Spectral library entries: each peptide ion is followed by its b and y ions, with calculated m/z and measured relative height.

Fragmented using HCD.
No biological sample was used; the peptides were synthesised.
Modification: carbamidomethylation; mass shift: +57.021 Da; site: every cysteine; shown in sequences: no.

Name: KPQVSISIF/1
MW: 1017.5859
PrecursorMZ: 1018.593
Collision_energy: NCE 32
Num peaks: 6
354.2136 238 b3
453.2820 480 b4
540.3140 438 b5
653.3981 999 b6
740.4301 275 b7
853.5142 691 b8

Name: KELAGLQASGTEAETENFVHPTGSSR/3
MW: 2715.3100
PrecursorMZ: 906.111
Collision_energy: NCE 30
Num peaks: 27
175.1190 131 y1
258.1448 82 b2
349.1830 61 y3
371.1855 177 y7 2+
371.2289 81 b3
442.2660 64 b4
499.2875 55 b5
551.2755 99 y10 2+
604.3049 999 y6
612.3715 107 b6
666.3206 67 y12 2+
741.3638 529 y7
830.8817 51 y15 2+
840.4323 220 y8
898.4993 69 b9
938.9498 90 b18 2+
953.4323 107 y18 2+
987.5007 81 y9
988.9509 95 y19 2+
1057.0134 108 b20 2+
1101.5436 205 y10
1138.0330 118 y22 2+
1173.5515 84 y23 2+
1185.6110 64 b12
1230.5862 110 y11
1331.6339 71 y12
1385.6907 66 b14

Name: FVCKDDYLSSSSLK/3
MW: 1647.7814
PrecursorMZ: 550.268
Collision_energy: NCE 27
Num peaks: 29
147.1128 49 y1
247.1441 141 b2
260.1969 36 y2
261.1501 5 y5 2+
304.6661 40 y6 2+
325.6520 3 b5 2+
347.2289 30 y3
361.2082 33 y7 2+
383.1654 38 b6 2+
407.1747 39 b3
434.2609 75 y4
442.7398 4 y8 2+
464.6971 65 b7 2+
521.2930 200 y5
535.2697 5 b4
564.7551 15 b9 2+
608.3250 999 y6
621.8143 48 y11 2+
650.2966 16 b5
701.8296 609 y12 2+
721.4091 200 y7
751.3638 118 y13 2+
765.3236 112 b6
884.4724 29 y8
928.3869 289 b7
999.4993 15 y9
1041.4709 20 b8
1114.5262 40 y10
1242.6212 6 y11

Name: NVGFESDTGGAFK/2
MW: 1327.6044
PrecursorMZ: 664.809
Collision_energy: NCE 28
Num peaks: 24
147.1128 24 y1
214.1186 508 b2
271.1401 168 b3
294.1812 36 y2
365.2183 19 y3
418.2085 30 b4
422.2398 28 y4
456.2089 3 y9 2+
479.2613 58 y5
529.7431 13 y10 2+
547.2511 19 b5
558.2538 5 y11 2+
580.3090 125 y6
607.7880 24 y12 2+
634.2831 4 b6
695.3359 60 y7
749.3101 4 b7
782.3679 242 y8
850.3577 2 b8
911.4105 283 y9
1035.4377 3 b11
1058.4789 141 y10
1115.5004 999 y11
1214.5688 5 y12

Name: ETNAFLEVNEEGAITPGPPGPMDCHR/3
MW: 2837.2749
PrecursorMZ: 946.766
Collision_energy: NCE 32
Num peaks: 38
175.1190 103 y1
231.0975 69 b2
312.1779 34 y2
345.1405 132 b3
408.1680 21 y6 2+
416.1776 156 b4
436.6787 15 y7 2+
472.2085 271 y3
485.2051 82 y8 2+
533.7315 456 y9 2+
562.2422 63 y10 2+
563.2460 67 b5
587.2355 47 y4
610.7686 253 y11 2+
661.2924 102 y12 2+
676.3301 30 b6
718.2759 15 y5
753.3530 11 y14 2+
781.8638 17 y15 2+
805.3727 21 b7
815.3287 109 y6
872.3502 95 y7
904.4411 12 b8
967.9278 35 y18 2+
969.4030 263 y8
1017.4620 40 y19 2+
1066.4557 188 y9
1081.9833 34 y20 2+
1123.4772 141 y10
1138.5254 49 y21 2+
1212.0596 22 y22 2+
1220.5299 999 y11
1321.5776 291 y12
1333.5907 11 b12
1434.6616 84 y13
1505.6987 17 y14
1562.7202 73 y15
1934.8484 12 y18

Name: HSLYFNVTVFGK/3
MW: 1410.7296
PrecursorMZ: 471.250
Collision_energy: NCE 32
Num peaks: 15
147.1128 155 y1
204.1343 558 y2
225.0982 278 b2
324.6606 26 b5 2+
338.1823 283 b3
351.2027 954 y3
381.6821 12 b6 2+
450.2711 489 y4
501.2456 999 b4
551.3188 768 y5
648.3140 337 b5
650.3872 198 y6
762.3569 448 b6
764.4301 86 y7
861.4254 33 b7

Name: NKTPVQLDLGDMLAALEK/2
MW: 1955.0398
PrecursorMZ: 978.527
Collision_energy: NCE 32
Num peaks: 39
147.1128 128 y1
243.1452 999 b2
276.1554 188 y2
344.1928 984 b3
389.2395 221 y3
441.2456 18 b4
460.2766 260 y4
531.3137 171 y5
540.3140 70 b5
591.3117 36 b11 2+
644.3978 69 y6
656.8319 20 b12 2+
668.3726 62 b6
708.8738 29 y13 2+
713.3740 37 b13 2+
748.8925 36 b14 2+
775.4382 208 y7
781.4567 75 b7
784.4111 27 b15 2+
806.9344 265 y15 2+
857.4582 279 y16 2+
890.4652 56 y8
896.4836 74 b8
921.5057 108 y17 2+
947.4866 375 y9
1009.5677 39 b9
1060.5707 271 y10
1175.5977 359 y11
1181.6161 33 b11
1288.6818 304 y12
1312.6566 32 b12
1416.7402 207 y13
1425.7406 29 b13
1496.7777 23 b14
1515.8087 78 y14
1567.8148 47 b15
1612.8615 959 y15
1680.8989 25 b16
1713.9092 156 y16

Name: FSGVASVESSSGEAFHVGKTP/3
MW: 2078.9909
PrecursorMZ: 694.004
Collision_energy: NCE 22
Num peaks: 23
116.0706 153 y1
217.1183 66 y2
235.1077 259 b2
292.1292 99 b3
391.1976 291 b4
402.2347 46 y4
428.7374 31 y8 2+
462.2347 190 b5
549.2667 48 b6
565.2855 61 y11 2+
608.8015 98 y12 2+
648.3351 81 b7
652.3175 186 y13 2+
716.8388 397 y14 2+
766.3730 194 y15 2+
777.3777 32 b8
809.8890 623 y16 2+
845.4076 999 y17 2+
894.9418 63 y18 2+
923.4525 516 y19 2+
932.4472 70 b19 2+
966.9685 184 y20 2+
982.9711 192 b20 2+

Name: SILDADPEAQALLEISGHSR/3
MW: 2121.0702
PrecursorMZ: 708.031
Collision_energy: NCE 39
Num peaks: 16
175.1190 166 y1
201.1234 901 b2
262.1510 138 y2
399.2099 50 y3
456.2314 188 y4
543.2634 533 y5
656.3475 508 y6
754.3968 159 y14 2+
785.3900 792 y7
898.4741 999 y8
1011.5582 855 y9
1082.5953 956 y10
1210.6538 475 y11
1281.6909 510 y12
1410.7335 153 y13
1507.7864 192 y14

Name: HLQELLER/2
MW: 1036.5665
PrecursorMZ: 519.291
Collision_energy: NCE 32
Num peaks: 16
175.1190 185 y1
251.1503 713 b2
304.1616 26 y2
311.1714 3 b5 2+
379.2088 36 b3
394.2191 3 y6 2+
417.2456 43 y3
450.7611 9 y7 2+
508.2514 48 b4
530.3297 114 y4
621.3355 48 b5
659.3723 193 y5
734.4196 33 b6
787.4308 999 y6
863.4622 27 b7
900.5149 562 y7

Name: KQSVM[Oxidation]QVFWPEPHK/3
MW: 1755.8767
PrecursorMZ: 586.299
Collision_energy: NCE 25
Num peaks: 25
147.1128 52 y1
257.1608 17 b2
295.6520 54 b5 2+
304.1635 216 y5 2+
359.6812 195 b6 2+
381.2245 190 y3
397.2032 119 y6 2+
409.2155 188 b7 2+
443.2613 47 b4
470.7374 20 y7 2+
482.7497 53 b8 2+
510.2671 28 y4
575.7893 159 b9 2+
590.2966 118 b5
607.3198 999 y5
718.3552 276 b6
750.8688 22 y12 2+
793.3992 409 y6
805.8928 131 b13 2+
814.8981 171 y13 2+
817.4236 279 b7
940.4676 550 y7
964.4921 362 b8
1039.5360 25 y8
1150.5714 70 b9